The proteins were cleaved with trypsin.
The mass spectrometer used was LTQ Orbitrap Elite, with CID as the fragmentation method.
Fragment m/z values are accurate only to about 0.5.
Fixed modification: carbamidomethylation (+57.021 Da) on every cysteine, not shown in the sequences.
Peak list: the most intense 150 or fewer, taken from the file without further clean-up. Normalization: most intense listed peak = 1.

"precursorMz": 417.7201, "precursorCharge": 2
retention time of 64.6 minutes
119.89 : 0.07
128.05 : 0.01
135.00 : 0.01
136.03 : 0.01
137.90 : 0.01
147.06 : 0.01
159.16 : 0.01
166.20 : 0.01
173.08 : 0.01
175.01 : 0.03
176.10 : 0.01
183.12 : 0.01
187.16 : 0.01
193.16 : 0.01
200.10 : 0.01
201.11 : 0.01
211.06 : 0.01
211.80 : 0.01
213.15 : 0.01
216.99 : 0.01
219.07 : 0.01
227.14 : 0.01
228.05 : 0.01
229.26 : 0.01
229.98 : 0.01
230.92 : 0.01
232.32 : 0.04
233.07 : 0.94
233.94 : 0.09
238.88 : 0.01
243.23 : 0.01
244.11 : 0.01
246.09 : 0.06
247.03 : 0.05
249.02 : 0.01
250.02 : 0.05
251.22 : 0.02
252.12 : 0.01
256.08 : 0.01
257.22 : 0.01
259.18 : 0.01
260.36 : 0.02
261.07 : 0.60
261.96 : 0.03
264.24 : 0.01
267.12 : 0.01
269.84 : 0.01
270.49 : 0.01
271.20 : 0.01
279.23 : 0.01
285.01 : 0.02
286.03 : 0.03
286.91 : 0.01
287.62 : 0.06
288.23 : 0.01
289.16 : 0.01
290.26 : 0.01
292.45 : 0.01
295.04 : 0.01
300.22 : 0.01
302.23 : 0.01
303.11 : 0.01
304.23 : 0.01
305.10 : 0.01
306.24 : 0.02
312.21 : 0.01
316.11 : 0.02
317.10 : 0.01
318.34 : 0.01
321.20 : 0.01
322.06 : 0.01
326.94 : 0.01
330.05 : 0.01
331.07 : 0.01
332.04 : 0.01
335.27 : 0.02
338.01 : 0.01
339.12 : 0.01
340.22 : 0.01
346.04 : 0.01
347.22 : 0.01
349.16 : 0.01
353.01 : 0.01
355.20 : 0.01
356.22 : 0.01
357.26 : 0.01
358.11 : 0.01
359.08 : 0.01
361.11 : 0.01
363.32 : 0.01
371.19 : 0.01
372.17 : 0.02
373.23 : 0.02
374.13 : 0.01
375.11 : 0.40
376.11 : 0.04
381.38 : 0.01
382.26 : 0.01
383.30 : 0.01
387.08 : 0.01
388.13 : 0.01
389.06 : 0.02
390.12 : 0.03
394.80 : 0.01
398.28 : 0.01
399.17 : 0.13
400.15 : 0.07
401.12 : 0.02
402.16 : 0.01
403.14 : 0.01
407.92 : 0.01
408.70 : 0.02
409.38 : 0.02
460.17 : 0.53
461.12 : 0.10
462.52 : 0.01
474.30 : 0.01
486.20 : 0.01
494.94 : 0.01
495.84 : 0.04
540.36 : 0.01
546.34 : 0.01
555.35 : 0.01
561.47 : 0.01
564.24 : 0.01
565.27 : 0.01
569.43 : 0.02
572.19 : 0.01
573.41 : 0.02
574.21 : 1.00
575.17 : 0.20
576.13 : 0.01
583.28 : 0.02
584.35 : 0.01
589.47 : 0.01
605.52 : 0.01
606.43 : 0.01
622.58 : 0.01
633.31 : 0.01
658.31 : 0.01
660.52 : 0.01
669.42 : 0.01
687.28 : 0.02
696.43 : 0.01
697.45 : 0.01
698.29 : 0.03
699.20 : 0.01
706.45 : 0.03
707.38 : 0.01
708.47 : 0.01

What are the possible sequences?
* FINPMGR: 95%

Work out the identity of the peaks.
{"175.01": "y1", "460.17": "y4", "574.21": "y5", "287.62": "y5 2+", "261.07": "b2", "375.11": "b3", "233.07": "a2", "376.11": "b3 isotope", "461.12": "y4 isotope", "575.17": "y5 isotope"}